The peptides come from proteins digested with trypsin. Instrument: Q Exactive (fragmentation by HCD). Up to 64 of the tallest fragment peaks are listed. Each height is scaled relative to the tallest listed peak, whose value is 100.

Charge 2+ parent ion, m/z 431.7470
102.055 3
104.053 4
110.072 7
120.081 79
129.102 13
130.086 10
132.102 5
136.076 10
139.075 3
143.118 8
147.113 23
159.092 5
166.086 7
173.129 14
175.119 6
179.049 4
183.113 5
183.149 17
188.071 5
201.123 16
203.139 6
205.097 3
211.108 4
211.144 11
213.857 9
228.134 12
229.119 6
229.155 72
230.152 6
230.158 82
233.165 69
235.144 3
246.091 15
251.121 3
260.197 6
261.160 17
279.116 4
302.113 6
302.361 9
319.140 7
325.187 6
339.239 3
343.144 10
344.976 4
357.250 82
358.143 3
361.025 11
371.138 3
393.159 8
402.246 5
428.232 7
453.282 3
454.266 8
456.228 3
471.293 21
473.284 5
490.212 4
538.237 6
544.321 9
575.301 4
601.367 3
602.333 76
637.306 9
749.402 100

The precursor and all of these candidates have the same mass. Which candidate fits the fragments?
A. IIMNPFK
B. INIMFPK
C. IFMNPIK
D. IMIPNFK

The answer is C, IFMNPIK.

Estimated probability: 0.99
Fragment annotation:
  749.402 y6
  357.250 y3
  120.081 immonium F
  602.333 y5
  233.165 a2
  147.113 y1
  471.293 y4
  183.149 int(PI-CO)
  261.160 b2
  246.091 int(MN)
  129.102 y1-H2O
  211.144 int(PI)
  343.144 int(MNP)
  130.086 y1-NH3
  393.159 int(FMN)
  454.266 y4-NH3
  260.197 y2
  325.187 int(NPI)
  279.116 int(FM)
  490.212 int(FMNP)
  104.053 immonium M
  456.228 int(MNPI)
  339.239 y3-H2O
  453.282 y4-H2O
  251.121 int(FM-CO)